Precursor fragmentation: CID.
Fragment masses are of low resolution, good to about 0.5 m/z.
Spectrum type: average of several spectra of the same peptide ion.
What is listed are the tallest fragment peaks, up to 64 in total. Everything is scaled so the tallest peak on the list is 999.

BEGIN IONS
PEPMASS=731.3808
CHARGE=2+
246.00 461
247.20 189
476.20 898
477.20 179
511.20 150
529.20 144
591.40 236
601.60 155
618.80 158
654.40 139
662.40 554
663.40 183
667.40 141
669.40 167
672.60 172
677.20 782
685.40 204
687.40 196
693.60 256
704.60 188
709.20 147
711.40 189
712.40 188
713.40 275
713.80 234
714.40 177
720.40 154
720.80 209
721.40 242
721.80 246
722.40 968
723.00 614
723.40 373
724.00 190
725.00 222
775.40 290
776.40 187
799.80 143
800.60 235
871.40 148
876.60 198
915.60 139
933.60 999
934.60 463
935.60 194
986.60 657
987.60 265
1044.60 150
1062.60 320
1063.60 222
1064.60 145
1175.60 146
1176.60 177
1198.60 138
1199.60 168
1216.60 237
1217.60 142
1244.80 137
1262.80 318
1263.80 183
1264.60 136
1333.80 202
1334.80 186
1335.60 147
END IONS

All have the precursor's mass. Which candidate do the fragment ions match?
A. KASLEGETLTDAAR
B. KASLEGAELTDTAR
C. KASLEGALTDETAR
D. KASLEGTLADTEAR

The answer is D. Match counts for b and y ions: 10 for A, 10 for B, 14 for C and 18 for D.

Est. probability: 99%
Ion assignments: 246.00 y2; 476.20 y4; 477.20 y4 iso1; 529.20 b5; 591.40 y5; 662.40 y6; 663.40 y6 iso1; 667.40 y13^2+; 669.40 b7-18; 687.40 b7; 722.40 precursor-18^2+; 775.40 y7; 776.40 y7 iso1; 800.60 b8; 871.40 b9; 876.60 y8; 915.60 y9-18; 933.60 y9; 934.60 y9 iso1; 986.60 b10; 987.60 b10 iso1; 1044.60 y10-18; 1062.60 y10; 1063.60 y10 iso1; 1175.60 y11; 1198.60 b12-18; 1199.60 b12-17; 1216.60 b12; 1217.60 b12 iso1; 1262.80 y12; 1263.80 y12 iso1; 1333.80 y13; 1334.80 y13 iso1